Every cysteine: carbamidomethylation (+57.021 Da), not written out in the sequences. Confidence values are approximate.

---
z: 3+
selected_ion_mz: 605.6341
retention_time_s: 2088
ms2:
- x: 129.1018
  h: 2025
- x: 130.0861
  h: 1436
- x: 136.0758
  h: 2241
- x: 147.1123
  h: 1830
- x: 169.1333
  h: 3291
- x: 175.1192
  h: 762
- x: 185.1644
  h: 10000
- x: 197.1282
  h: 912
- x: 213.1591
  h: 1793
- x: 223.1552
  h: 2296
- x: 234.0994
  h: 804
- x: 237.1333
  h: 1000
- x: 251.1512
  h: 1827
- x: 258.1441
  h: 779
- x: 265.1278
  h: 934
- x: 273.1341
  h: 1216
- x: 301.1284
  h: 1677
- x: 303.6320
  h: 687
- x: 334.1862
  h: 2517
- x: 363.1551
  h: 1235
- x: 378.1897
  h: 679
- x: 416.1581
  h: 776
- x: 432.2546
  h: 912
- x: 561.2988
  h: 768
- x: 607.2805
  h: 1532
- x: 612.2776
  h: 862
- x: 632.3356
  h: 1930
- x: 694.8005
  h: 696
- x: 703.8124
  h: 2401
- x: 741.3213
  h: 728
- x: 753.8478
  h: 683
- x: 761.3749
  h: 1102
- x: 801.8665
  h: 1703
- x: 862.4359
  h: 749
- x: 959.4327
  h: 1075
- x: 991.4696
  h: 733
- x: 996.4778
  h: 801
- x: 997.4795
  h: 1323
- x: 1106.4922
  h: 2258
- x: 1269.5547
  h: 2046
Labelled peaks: 147.1123 [y1 +K], 432.2546 [y3 +RE], 561.2988 [y4 +E], 632.3356 [y5 +A], 761.3749 [y6 +E], 991.4696 [y8 +ET], 1106.4922 [y9 +D], 1269.5547 [y10 +Y], 703.8124 [y11 2+ +H], 801.8665 [y13 2+ +PV], 213.1591 [b2 +LV], 129.1018 [y1-H2O], 130.0861 [y1-NH3], 258.1441 [y2-H2O], 694.8005 [y11-H2O 2+], 185.1644 [a2], 169.1333 [int VP-CO], 197.1282 [int VP], 237.1333 [int VH], 273.1341 [int HY-CO], 301.1284 [int HY], 334.1862 [int PVH], 416.1581 [int HYD], 612.2776 [int PVHYD], 741.3213 [int PVHYDE], 136.0758 [Imm-Y]
Peptide candidates:
1) LVPVHYDETEAEREK - near certain, 99%
Mods: none
Chemical formula: C79H123N21O28
Calculated monoisotopic mass: 1813.8846 Da
Cleavages seen: 10 of 14
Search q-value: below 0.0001
Residues whose order the peaks leave open: L1-V2, P3-V4, E8-T9, R13-E14

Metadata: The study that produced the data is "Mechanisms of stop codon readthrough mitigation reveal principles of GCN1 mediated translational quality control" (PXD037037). The study covers Caenorhabditis elegans and Homo sapiens. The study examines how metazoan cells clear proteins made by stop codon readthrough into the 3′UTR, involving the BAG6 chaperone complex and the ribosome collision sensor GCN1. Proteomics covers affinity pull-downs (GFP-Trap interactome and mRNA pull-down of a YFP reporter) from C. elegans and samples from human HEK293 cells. Digest: trypsin. For these measurements the instrument was Q Exactive HF and fragmentation was done by HCD.